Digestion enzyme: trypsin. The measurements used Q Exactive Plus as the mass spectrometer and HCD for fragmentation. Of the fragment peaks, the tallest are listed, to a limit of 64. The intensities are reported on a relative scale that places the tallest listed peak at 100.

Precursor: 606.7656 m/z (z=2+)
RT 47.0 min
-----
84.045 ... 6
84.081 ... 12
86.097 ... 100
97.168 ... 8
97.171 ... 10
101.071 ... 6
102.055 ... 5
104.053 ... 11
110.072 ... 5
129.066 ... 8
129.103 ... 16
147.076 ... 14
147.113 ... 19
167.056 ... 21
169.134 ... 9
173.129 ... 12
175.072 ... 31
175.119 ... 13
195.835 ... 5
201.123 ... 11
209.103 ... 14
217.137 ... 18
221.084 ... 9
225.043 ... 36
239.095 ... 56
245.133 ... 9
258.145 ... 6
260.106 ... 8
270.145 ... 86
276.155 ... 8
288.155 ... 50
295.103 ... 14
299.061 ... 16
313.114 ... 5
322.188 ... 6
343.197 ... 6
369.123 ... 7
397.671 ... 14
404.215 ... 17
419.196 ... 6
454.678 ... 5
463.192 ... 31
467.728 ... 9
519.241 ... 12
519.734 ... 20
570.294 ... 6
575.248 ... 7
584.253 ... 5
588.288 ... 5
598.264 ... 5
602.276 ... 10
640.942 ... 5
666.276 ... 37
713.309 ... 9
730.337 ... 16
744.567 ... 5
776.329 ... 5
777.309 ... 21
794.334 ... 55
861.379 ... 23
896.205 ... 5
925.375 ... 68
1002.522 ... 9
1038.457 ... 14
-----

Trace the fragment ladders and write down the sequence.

The precursor's neutral mass is 1211.517 Da, given m/z 606.7656 and charge 2+.

y ions: C-terminus first, starting mass water plus a proton (19.018):
y1 147.113: +128.095 = K
y2 276.155: +129.042 = E
y? 404.215: +128.060 = a gap that could be Q, or A + G
y? 519.241: +115.026 = D
y? 666.276: +147.035 = M(+15.99)
y? 794.334: +128.058 = Q
y? 925.375: +131.041 = M
y? 1038.457: +113.082 = L/I
Last y ion to whole peptide (MH+): 174.07 = a mass that would fit S + S

With a proton (1.007) as the starting point, the b ladder from the N-terminus reads:
b2 175.072: +174.065 = a mass that would fit S + S
b3 288.155: +113.083 = L/I
b4 419.196: +131.041 = M

Partial sequence: [gap 174.065]LMQM(+15.99)D[gap 128.060]EK. Each L may be isoleucine.

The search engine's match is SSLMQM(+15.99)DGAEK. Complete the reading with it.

174.065: SS, 174.064 by calculation
128.060: GA, 128.059 by calculation
Peptide mass: 1211.516 Da (calculated).

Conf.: 99%
Peak labels: 147.113 -> y1 | 276.155 -> y2 | 404.215 -> y4 | 519.241 -> y5 | 666.276 -> y6 | 794.334 -> y7 | 397.671 -> y7^2 | 925.375 -> y8 | 463.192 -> y8^2 | 1038.457 -> y9 | 519.734 -> y9^2 | 175.072 -> b2 | 288.155 -> b3 | 419.196 -> b4 | 129.103 -> y1-H2O | 258.145 -> y2-H2O | 602.276 -> y6-CH4SO | 730.337 -> y7-CH4SO | 776.329 -> y7-H2O | 777.309 -> y7-NH3 | 861.379 -> y8-CH4SO | 454.678 -> y8-NH3^2 | 270.145 -> b3-H2O | 147.076 -> a2 | 129.066 -> int(GA) | 173.129 -> int(SL-CO) | 201.123 -> int(SL) | 217.137 -> int(LM-CO) | 245.133 -> int(LM) | 260.106 -> int(MQ) | 84.045 -> imm. E-H2O | 84.081 -> imm. K-NH3 | 86.097 -> imm. L/I | 101.071 -> imm. Q | 102.055 -> imm. E | 104.053 -> imm. M